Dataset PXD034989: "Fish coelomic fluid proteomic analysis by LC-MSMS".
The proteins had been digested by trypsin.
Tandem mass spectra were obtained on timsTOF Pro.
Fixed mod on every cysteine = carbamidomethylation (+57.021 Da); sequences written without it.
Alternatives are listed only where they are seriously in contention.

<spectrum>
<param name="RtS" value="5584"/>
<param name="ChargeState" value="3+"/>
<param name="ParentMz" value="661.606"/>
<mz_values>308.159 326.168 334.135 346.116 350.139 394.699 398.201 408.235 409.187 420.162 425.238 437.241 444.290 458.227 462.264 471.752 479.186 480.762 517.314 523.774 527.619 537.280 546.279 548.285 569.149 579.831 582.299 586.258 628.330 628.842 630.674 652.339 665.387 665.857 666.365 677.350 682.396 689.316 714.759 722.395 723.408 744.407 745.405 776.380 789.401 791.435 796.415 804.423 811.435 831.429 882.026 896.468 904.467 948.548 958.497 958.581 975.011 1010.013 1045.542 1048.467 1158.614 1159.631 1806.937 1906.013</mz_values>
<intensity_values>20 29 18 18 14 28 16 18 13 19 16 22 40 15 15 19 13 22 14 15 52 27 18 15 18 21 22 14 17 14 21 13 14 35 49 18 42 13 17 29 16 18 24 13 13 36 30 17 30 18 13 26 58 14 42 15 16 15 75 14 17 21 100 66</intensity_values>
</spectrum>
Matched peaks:
mz,ion
689.316,b7
Putative peptide: GSQTVSEVSCQNM[Oxidation]CHDK
Est. probability: 60%
Also possible: none